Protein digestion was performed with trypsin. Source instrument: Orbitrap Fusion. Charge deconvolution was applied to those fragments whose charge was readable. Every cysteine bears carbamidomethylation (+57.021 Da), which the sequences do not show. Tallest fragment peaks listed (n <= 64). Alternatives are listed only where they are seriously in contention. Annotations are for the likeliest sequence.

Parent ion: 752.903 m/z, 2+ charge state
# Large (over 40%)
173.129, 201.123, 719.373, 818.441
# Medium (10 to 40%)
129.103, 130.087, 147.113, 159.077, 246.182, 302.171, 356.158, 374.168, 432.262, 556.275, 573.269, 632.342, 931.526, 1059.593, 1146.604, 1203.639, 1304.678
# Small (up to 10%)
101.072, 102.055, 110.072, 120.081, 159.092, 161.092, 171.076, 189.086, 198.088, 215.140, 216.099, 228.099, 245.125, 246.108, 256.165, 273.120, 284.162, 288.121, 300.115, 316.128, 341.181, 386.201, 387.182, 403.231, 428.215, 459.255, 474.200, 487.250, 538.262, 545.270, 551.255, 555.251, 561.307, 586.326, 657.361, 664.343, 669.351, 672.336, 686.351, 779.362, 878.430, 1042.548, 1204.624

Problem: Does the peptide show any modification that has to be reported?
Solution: No, nothing to report.

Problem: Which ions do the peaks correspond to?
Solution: y1 147.113 | y2 246.182 | y3 432.262 | y4 561.307 | y5 632.342 | y6 719.373 | y7 818.441 | y8 931.526 | y9 1059.593 | y11 1203.639 | y12 1304.678 | b2 201.123 | b3 302.171 | y1-H2O 129.103 | y1-NH3 130.087 | b3-H2O 284.162 | b4-H2O 341.181 | b5-H2O 428.215 | b6-H2O 556.275 | b7-H2O 669.351 | a2 173.129 | internal TG 159.077 | internal SQ-H2O 198.088 | internal LT 215.140 | internal SQ 216.099 | internal TGS-H2O 228.099 | internal TGS 246.108 | internal GSQ 273.120 | internal SAE 288.121 | internal EW 316.128 | internal TGSQ 374.168 | internal GSQI 386.201 | internal SAEW 474.200 | imm(Q) 101.072 | imm(E) 102.055 | imm(W) 159.092

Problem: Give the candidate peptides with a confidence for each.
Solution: SLTGSQIVSAEWVK [99%]

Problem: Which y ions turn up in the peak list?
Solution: y1, y2, y3, y4, y5, y6, y7, y8, y9, y11 and y12.

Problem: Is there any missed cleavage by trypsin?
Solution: No.